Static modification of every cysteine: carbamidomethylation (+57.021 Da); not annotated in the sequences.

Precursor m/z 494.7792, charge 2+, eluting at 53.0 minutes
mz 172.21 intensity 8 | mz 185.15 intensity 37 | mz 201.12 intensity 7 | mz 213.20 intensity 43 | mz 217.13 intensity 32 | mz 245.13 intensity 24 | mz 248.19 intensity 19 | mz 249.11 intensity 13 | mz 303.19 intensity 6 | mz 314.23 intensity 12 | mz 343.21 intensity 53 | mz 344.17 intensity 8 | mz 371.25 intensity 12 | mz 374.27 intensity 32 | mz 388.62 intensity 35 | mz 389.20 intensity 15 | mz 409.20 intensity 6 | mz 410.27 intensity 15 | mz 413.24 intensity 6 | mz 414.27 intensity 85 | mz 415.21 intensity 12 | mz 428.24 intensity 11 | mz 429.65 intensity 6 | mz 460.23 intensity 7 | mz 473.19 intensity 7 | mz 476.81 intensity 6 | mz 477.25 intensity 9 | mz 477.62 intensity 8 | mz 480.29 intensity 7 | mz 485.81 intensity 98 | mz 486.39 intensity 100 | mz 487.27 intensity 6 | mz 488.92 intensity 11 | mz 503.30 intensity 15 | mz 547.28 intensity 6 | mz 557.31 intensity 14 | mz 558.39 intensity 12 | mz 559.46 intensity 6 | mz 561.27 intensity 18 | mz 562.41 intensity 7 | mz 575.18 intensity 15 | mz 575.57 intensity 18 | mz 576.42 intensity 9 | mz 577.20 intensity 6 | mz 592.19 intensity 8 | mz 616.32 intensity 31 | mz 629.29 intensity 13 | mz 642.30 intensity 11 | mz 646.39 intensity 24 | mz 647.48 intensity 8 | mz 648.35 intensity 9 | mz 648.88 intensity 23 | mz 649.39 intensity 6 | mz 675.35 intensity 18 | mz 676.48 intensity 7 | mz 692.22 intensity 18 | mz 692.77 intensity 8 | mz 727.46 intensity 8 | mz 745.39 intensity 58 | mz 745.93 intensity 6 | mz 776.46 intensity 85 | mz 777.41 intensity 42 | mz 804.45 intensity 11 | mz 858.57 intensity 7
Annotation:
| m/z | ion |
|---|---|
| 343.21 | y_3 |
| 414.27 | y_4 |
| 561.27 | y_5 |
| 675.35 | y_6 |
| 776.46 | y_7 |
| 388.62 | y_7++ |
| 213.20 | b_2 |
| 314.23 | b_3 |
| 428.24 | b_4 |
| 646.39 | b_6 |
| 858.57 | y_8-NH3 |
| 410.27 | b_4-H2O |
| 557.31 | b_5-H2O |
| 629.29 | b_6-NH3 |
| 185.15 | a_2 |
| 547.28 | a_5 |
| 485.81 | parent-H2O++ |
| 415.21 | y_4 isotope |
| 562.41 | y_5 isotope |
| 647.48 | b_6 isotope |
| 676.48 | y_6 isotope |
| 777.41 | y_7 isotope |
Proposed sequence: LVTNFAPAR
Confidence in the match: near certain, 99%
Next best: n/a
Formula: C45H73N13O12
Monoisotopic mass: 987.5502 Da
Error: -6.4 ppm
Intensity explained: 51%
Backbone bonds with an ion: 5 of 8
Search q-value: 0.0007
Protein match: Piwi domain-containing protein (AB1Y20_010261, A0AB34K8Z3)
Protein positions: 120-128
Species: Prymnesium parvum
Order taken from the database: L1-V2, P7-R9

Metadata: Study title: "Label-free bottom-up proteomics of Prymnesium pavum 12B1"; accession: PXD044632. Sample source (organism): Prymnesium parvum. For digestion, trypsin was used. Recorded with CID fragmentation (instrument: Orbitrap Fusion). Fragments were measured at unit resolution, so match them within 0.5 m/z.